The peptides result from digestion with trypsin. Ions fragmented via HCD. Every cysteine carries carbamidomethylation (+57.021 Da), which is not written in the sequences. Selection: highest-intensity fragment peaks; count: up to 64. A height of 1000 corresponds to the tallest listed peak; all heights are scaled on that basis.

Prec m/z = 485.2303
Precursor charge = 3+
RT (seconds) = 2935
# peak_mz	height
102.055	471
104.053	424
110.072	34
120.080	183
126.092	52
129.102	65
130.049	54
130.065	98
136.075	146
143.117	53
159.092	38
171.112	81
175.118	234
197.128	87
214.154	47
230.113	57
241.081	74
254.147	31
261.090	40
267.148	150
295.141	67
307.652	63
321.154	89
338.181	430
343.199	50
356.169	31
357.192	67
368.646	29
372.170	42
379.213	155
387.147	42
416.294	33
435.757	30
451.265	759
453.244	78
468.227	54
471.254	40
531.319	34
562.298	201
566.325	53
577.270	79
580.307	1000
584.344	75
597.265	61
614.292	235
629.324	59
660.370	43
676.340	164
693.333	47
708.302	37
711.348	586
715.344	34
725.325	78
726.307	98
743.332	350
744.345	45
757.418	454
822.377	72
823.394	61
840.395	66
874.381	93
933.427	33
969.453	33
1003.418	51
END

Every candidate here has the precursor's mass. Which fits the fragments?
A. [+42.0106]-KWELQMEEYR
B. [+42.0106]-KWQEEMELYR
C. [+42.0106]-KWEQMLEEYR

Selected: B, [+42.0106]-KWQEEMELYR. b and y ions that find a matching peak: 4 for A, 14 for B and 7 for C.

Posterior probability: 0.99
Fragment annotation: 580.307 y4, 451.265 y3, 711.348 y5, 102.055 E immonium, 338.181 y2, 104.053 M immonium, 743.332 b5, 614.292 b4, 175.118 y1, 562.298 y4-H2O, 136.075 Y immonium, 726.307 b5-NH3, 874.381 b6, 321.154 y2-NH3, 171.112 b1, 725.325 b5-H2O, 822.377 y6-H2O, 357.192 b2, 840.395 y6, 307.652 b4^2, 597.265 b4-NH3, 468.227 b3-NH3, 143.117 a1, 1003.418 b7, 693.333 y5-H2O, 387.147 int. QEE, 372.170 b5^2, 261.090 int. EM, 159.092 W immonium, 715.344 a5